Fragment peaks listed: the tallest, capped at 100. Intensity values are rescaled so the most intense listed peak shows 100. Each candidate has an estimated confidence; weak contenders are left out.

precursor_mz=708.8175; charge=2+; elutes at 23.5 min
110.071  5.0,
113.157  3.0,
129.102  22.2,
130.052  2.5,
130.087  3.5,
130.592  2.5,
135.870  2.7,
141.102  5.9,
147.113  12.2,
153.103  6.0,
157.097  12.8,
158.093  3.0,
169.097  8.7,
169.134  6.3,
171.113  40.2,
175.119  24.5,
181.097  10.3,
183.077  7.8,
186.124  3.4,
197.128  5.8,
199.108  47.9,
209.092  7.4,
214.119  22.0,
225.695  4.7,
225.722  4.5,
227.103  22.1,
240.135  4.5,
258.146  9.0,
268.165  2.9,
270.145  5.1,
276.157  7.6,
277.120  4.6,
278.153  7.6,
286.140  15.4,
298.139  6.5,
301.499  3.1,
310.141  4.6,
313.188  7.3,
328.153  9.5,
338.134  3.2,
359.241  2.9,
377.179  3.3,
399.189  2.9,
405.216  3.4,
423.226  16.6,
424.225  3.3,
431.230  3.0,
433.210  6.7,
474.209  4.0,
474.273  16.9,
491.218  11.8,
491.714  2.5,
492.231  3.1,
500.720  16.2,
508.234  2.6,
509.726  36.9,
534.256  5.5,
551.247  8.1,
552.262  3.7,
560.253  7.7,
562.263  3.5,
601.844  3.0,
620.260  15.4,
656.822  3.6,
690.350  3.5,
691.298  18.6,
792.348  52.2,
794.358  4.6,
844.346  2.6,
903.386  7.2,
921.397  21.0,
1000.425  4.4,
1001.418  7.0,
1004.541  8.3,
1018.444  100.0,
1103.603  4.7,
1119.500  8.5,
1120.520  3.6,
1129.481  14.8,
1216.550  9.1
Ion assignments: 175.119: y1; 377.179: y3; 491.218: y4; 620.260: y5; 691.298: y6; 792.348: y7; 921.397: y8; 1018.444: y9; 509.726: y9++; 1119.500: y10; 560.253: y10++; 1216.550: y11; 130.052: b1; 298.139: b3; 399.189: b4; 158.093: y1-NH3; 903.386: y8-H2O; 1000.425: y9-H2O; 1001.418: y9-NH3; 500.720: y9-H2O++; 551.247: y10-H2O++; 183.077: b2-H2O; 270.145: a3; 141.102: int AP-CO; 169.097: int AP; 171.113: int PT-CO; 181.097: int PT-H2O; 199.108: int PT; 209.092: int PE-H2O; 227.103: int PE; 310.141: int TPE-H2O; 328.153: int TPE
Shortlist:
1. [Acetyl]-SAPTPETAENSDR	99%
Monoisotopic mass: 1415.6165 Da | Share of listed intensity explained: 64% | Cleavages seen: 11 of 12 | Precursor neutral mass: 1415.620 Da

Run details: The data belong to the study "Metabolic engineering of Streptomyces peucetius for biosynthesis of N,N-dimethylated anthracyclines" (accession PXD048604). Sample from Streptomyces peucetius subsp. caesius. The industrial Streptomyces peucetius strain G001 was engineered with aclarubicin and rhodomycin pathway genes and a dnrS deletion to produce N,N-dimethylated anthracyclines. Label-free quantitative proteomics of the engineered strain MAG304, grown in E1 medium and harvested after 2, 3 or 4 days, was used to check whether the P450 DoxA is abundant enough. Digestion of the proteins employed trypsin. MS2 spectra: HCD, acquired on Q Exactive HF.